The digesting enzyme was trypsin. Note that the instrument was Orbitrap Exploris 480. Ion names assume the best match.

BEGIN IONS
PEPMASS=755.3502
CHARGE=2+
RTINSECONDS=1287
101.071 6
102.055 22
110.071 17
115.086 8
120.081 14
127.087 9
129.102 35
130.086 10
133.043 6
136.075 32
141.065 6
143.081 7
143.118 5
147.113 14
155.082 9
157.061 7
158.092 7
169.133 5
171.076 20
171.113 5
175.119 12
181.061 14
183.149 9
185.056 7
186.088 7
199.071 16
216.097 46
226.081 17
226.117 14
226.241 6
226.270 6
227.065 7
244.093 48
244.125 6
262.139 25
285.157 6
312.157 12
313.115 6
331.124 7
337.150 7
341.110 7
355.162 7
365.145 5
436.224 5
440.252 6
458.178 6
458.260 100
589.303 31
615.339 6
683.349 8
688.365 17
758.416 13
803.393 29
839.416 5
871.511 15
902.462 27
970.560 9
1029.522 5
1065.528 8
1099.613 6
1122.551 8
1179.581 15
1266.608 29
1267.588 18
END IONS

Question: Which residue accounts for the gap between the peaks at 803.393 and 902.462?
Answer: The residue mass of valine (V) is 99.068, which matches the gap of 99.069.

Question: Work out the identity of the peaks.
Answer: [(147.11, "y1 +K"), (262.14, "y2 +D"), (458.26, "y4 +PV"), (589.30, "y5 +M"), (688.37, "y6 +V"), (803.39, "y7 +D"), (902.46, "y8 +V"), (1065.53, "y9 +Y"), (1122.55, "y10 +G"), (1179.58, "y11 +G"), (1266.61, "y12 +S"), (244.09, "b2 +NE"), (331.12, "b3 +S"), (129.10, "y1-H2O"), (130.09, "y1-NH3"), (244.13, "y2-H2O"), (440.25, "y4-H2O"), (226.08, "b2-H2O"), (227.07, "b2-NH3"), (313.12, "b3-H2O"), (216.10, "a2"), (312.16, "int PVD"), (365.15, "int SGGY"), (102.06, "imm(E)"), (136.08, "imm(Y)")]

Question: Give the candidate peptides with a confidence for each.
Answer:
- NESGGYVDVMPVDK (prob. 99%)

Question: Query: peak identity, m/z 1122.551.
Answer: The annotation at m/z 1122.551 is y10, which stands for the last 10 residues (GYVDVMPVDK), charge 1+.

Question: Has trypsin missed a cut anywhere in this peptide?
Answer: No missed cleavages.

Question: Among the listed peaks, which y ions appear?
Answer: y1, y2, y4, y5, y6, y7, y8, y9, y10, y11 and y12.